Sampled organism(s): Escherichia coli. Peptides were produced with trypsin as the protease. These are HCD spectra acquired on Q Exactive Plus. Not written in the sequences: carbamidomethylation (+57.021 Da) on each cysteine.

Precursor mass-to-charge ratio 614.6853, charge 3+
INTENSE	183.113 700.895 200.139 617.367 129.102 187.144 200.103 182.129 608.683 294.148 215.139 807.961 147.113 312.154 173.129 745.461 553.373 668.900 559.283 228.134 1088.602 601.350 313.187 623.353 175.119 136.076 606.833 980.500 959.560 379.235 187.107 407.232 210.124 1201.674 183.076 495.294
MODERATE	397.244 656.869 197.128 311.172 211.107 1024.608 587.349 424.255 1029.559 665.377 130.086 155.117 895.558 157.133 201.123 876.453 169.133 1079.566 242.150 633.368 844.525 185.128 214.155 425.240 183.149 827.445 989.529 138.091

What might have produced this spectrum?
1) QVTIAQLEDVKPLLM[Oxidation]K (99%)

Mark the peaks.
- 129.102: y1-H2O
- 130.086: y1-NH3
- 147.113: y1
- 157.133: int(IA-CO)
- 173.129: int(VT-CO)
- 183.113: int(VT-H2O)
- 185.128: int(IA)
- 187.144: int(TI-CO)
- 197.128: int(TI-H2O)
- 200.103: int(AQ)
- 200.139: a2
- 201.123: int(VT)
- 210.124: b2-H2O
- 211.107: b2-NH3
- 214.155: int(QL-CO)
- 215.139: int(TI)
- 228.134: b2
- 242.150: int(QL)
- 294.148: y2
- 311.172: b3-H2O
- 312.154: b3-NH3
- 313.187: int(IAQ)
- 407.232: y3
- 424.255: b4-H2O
- 425.240: b4-NH3
- 495.294: b5-H2O
- 553.373: y5-CH4SO
- 601.350: y10++
- 608.683: precursor-H2O+++
- 617.367: y5
- 623.353: b6-H2O
- 656.869: y11-NH3++
- 665.377: y11++
- 668.900: y12-CH4SO++
- 700.895: y12++
- 745.461: y6
- 807.961: y14++
- 844.525: y7
- 895.558: y8-CH4SO
- 959.560: y8
- 980.500: b9-H2O
- 1024.608: y9-CH4SO
- 1079.566: b10-H2O
- 1088.602: y9
- 1201.674: y10

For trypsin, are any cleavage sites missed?
Missed cleavages: none.

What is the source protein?
High-affinity zinc uptake system protein ZnuA (znuA, P39172), residues 101 to 116.